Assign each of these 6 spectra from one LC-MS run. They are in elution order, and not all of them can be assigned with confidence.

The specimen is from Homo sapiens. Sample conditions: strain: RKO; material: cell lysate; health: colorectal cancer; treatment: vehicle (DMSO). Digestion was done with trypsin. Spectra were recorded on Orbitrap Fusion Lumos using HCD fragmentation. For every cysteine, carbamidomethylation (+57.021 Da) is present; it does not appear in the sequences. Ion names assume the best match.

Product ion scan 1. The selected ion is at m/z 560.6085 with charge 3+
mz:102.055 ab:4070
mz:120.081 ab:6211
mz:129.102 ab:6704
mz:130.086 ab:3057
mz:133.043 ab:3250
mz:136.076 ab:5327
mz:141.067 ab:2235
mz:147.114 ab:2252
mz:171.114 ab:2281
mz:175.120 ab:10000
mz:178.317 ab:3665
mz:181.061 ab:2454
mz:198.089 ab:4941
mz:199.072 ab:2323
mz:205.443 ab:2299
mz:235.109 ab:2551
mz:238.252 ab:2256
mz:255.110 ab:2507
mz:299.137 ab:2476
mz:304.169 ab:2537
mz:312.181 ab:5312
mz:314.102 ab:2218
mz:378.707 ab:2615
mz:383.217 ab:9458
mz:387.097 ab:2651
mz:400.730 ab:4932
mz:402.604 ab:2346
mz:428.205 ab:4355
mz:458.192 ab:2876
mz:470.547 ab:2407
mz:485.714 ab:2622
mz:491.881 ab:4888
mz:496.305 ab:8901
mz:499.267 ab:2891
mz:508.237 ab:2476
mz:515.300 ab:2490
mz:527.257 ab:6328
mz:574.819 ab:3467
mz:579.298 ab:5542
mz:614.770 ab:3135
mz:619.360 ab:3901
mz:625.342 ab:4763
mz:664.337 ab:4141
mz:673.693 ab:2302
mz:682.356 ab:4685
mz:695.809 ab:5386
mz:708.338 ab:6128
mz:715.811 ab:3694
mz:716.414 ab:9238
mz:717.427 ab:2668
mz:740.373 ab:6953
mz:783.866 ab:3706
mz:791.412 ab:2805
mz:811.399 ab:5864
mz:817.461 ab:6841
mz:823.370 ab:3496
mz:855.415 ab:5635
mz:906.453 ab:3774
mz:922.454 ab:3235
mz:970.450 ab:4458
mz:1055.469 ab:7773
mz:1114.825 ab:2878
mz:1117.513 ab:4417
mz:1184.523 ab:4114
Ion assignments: y1 = 175.120 | y2 = 312.181 | y3 = 383.217 | y4 = 496.305 | y5 = 625.342 | y6 = 740.373 | y13^2 = 783.866 | b2 = 171.114 | b6 = 682.356 | b7 = 811.399 | b9 = 1055.469 | b10 = 1184.523 | y5-18^2 = 304.169 | immonium E = 102.055
Proposed peptide: LGRPEEEEDELAHR
Estimated confidence: near certain
Monoisotopic mass: 1678.7911 Da
Share of listed intensity explained: 30%
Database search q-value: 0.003
Protein: Oxygen-dependent coproporphyrinogen-III oxidase, mitochondrial (CPOX, P36551)
Organism: Homo sapiens
Precursor neutral mass: 1678.804 Da
Order not shown by the fragments: R3-E6

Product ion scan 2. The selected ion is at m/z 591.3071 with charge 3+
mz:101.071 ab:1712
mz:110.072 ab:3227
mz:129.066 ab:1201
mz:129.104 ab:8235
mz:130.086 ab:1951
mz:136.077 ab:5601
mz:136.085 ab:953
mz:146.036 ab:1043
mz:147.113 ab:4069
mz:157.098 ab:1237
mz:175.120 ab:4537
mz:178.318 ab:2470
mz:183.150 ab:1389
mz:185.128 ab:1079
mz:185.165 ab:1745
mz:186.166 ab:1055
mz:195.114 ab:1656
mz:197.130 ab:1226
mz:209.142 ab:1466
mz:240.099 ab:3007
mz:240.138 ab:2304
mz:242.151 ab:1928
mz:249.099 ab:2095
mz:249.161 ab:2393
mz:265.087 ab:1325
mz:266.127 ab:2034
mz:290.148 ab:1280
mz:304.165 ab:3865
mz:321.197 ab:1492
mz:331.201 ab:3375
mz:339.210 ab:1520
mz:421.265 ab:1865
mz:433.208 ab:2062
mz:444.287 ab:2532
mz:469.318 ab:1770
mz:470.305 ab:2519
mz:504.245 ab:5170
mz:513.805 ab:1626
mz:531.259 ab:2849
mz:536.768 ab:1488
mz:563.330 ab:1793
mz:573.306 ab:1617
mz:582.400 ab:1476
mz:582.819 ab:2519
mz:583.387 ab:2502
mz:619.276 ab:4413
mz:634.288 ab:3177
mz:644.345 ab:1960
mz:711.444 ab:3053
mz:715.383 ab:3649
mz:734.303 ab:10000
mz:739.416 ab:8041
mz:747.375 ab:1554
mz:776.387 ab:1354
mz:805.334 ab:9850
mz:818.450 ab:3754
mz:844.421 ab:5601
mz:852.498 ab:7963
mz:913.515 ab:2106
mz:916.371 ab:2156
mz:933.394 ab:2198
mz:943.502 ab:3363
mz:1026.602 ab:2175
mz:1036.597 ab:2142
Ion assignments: y1 = 175.120 | y2 = 304.165 | y3 = 433.208 | y4 = 504.245 | y5 = 619.276 | y6 = 734.303 | y7 = 805.334 | y8 = 933.394 | b4 = 469.318 | b5 = 582.400 | b6 = 711.444 | y8-17 = 916.371 | immonium Q = 101.071
Proposed peptide: KIQVLQ[Deamidated]QQADDAEER
Estimated confidence: toss-up
Also possible: KIQ[Deamidated]VLQQQADDAEER (toss-up); KIQVLQQQADDAEER at M+1 (long shot)
Precursor neutral mass: 1770.899 Da

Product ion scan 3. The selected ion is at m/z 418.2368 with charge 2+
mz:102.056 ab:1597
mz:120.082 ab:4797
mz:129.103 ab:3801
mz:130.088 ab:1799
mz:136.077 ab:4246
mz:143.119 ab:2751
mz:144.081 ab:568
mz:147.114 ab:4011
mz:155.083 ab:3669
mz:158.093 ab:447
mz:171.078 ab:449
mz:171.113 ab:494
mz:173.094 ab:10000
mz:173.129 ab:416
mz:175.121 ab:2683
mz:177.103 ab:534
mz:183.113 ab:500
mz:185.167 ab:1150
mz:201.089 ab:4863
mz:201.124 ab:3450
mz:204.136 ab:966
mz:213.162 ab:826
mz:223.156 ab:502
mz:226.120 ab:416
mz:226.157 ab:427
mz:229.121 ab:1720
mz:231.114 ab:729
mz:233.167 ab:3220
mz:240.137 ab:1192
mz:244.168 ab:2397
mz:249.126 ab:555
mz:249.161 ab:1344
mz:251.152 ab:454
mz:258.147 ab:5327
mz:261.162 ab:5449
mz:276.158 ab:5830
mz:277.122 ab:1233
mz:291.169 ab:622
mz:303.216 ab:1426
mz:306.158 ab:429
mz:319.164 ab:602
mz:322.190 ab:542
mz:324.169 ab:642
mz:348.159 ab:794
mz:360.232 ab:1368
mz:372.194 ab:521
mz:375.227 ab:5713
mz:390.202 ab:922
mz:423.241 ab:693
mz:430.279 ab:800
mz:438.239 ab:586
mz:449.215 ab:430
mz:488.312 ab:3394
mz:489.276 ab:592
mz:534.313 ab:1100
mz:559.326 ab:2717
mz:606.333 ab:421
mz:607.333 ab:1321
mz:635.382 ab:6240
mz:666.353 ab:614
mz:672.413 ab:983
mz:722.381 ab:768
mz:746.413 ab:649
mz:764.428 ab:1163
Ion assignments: y1 = 147.114 | y2 = 276.158 | y3 = 375.227 | y4 = 488.312 | y5 = 635.382 | y6 = 764.428 | b2 = 201.089 | b3 = 348.159 | y1-18 = 129.103 | y1-17 = 130.088 | y2-18 = 258.147 | y6-18 = 746.413 | a2 = 173.094 | int(LV-28) = 185.167 | int(VE-28) = 201.124 | int(LV) = 213.162 | int(VE) = 229.121 | int(FL-28) = 233.167 | int(Q[Deamidated]F-28) = 249.126 | int(FL) = 261.162 | int(Q[Deamidated]F) = 277.122 | int(FLV) = 360.232 | int(Q[Deamidated]FLV) = 489.276 | immonium E = 102.056 | immonium F = 120.082
Proposed peptide: AQ[Deamidated]FLVEK
Estimated confidence: near certain
Monoisotopic mass: 834.4487 Da
Share of listed intensity explained: 66%
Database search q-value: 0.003
Protein: Prohibitin-2 (PHB2, Q99623)
Organism: Homo sapiens
Precursor neutral mass: 834.459 Da
Order not shown by the fragments: none

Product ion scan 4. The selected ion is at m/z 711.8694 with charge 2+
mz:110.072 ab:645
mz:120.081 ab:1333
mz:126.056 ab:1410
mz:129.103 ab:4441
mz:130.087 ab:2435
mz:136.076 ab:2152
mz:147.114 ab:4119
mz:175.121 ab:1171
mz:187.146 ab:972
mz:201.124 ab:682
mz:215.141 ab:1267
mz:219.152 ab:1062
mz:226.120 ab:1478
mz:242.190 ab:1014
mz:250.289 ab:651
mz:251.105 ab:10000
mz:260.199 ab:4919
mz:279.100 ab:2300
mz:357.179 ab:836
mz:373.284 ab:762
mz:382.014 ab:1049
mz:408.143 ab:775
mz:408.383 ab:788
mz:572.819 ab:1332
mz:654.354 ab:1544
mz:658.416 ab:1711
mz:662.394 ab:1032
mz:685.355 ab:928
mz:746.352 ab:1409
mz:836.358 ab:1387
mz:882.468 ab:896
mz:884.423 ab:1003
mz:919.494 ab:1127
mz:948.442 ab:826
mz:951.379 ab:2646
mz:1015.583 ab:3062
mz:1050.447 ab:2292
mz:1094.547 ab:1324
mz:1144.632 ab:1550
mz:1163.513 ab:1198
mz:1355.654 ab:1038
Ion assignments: y1 = 147.114 | y2 = 260.199 | y3 = 373.284 | y6 = 658.416 | y9 = 1015.583 | y10 = 1144.632 | y10^2 = 572.819 | y11^2 = 654.354 | b2 = 279.100 | b3 = 408.143 | b7 = 836.358 | b8 = 951.379 | b9 = 1050.447 | y1-18 = 129.103 | y1-17 = 130.087 | y2-18 = 242.190 | a2 = 251.105 | immonium Y = 136.076
Proposed peptide: DYQ[Deamidated]DNKADVILK
Estimated confidence: near certain
Monoisotopic mass: 1421.7038 Da
Share of listed intensity explained: 67%
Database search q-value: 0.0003
Precursor neutral mass: 1421.724 Da
Order not shown by the fragments: D4-K6

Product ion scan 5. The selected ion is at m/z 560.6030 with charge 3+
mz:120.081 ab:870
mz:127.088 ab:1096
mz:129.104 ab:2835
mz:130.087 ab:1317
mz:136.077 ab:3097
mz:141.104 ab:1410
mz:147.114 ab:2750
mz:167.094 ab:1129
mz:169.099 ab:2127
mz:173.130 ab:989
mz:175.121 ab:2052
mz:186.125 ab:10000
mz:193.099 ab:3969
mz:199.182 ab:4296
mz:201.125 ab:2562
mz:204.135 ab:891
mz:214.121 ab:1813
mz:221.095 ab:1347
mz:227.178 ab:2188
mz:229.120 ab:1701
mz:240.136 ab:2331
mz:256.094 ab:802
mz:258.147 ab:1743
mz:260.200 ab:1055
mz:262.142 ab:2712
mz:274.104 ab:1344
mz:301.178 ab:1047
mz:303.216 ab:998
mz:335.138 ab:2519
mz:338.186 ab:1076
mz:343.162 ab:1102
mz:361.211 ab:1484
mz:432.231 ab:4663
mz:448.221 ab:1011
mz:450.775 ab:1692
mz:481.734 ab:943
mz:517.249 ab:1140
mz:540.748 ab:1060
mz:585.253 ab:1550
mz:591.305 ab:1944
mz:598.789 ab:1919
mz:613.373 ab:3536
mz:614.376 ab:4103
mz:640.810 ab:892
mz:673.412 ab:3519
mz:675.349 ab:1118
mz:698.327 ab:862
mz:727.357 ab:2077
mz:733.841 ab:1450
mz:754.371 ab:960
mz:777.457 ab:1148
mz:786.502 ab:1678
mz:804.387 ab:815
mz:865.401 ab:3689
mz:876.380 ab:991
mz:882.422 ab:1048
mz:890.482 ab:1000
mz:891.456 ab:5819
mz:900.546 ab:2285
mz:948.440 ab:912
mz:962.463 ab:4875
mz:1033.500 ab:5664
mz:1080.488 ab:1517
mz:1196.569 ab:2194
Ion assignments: none
Proposed peptide: none found
Precursor neutral mass: 1678.787 Da

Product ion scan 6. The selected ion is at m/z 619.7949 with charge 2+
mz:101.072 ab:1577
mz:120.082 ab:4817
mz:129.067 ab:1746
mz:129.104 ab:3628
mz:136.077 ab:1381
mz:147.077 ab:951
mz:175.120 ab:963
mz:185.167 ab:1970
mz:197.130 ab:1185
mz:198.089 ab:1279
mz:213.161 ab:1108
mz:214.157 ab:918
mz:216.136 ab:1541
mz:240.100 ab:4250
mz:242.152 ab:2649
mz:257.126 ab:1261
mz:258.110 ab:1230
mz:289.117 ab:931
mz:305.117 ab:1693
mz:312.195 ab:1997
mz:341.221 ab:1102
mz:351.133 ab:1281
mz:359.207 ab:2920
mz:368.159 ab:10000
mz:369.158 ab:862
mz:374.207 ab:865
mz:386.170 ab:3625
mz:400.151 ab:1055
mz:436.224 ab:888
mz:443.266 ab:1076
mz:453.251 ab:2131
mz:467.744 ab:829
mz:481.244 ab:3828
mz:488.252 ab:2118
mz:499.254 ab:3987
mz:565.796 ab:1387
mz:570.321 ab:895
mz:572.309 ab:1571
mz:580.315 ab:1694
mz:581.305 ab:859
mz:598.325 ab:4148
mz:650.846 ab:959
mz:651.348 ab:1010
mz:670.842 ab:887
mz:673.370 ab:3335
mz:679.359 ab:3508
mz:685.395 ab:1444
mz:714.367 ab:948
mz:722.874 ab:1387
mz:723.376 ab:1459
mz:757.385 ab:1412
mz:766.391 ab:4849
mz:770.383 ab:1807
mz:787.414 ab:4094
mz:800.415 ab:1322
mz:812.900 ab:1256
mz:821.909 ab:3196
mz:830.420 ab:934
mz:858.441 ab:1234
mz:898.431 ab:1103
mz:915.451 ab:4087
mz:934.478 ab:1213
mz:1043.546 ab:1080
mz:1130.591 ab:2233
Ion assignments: y1 = 175.120 | y3 = 359.207 | y4 = 488.252 | y6 = 673.370 | y7 = 787.414 | y8 = 934.478 | y8^2 = 467.744 | b2 = 305.117 | y7-17 = 770.383 | immonium F = 120.082
Proposed peptide: [Formyl]-EFFNGKEPSR
Estimated confidence: toss-up
Precursor neutral mass: 1237.575 Da